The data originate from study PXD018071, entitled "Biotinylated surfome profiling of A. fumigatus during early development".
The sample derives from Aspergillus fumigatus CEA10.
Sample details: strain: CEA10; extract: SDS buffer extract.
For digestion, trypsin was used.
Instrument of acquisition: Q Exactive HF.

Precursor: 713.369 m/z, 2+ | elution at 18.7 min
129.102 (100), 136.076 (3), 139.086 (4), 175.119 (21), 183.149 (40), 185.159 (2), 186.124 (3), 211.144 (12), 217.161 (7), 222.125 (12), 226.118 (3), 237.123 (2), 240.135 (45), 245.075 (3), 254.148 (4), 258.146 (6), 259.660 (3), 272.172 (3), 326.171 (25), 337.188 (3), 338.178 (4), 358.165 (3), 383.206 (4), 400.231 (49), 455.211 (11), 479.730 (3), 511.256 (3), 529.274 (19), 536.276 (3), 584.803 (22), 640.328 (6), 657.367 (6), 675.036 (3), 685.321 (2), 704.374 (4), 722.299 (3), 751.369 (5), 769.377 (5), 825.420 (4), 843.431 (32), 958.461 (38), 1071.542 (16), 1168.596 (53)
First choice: EKPLDEGKEPQR
Probability: 0.98
Intensity explained: 74%
Bond coverage: 8 of 11
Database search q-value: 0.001
Source protein: Hyaluronan/mRNA-binding protein domain-containing protein (KXV57_006354, A0A229WMU7)
Taxon: Aspergillus fumigatus
Observed mass: 1424.723 Da
Labelled peaks:
175.12 y1+
183.15 int. PL-CO
186.12 int. GK
211.14 int. PL
226.12 int. PQ
240.14 b2-H2O+
258.15 b2+
326.17 int. PLD
337.19 b3-H2O+
358.17 int. LDE
383.21 y3-NH3+
400.23 y3+
455.21 int. PLDE
479.73 y8++
529.27 y4+
536.28 y9++
584.80 y10++
640.33 int. PLDEGK
657.37 y5+
704.37 precursor-H2O++
751.37 b7-H2O+
769.38 b7+
825.42 y7-H2O+
843.43 y7+
958.46 y8+
1071.54 y9+
1168.60 y10+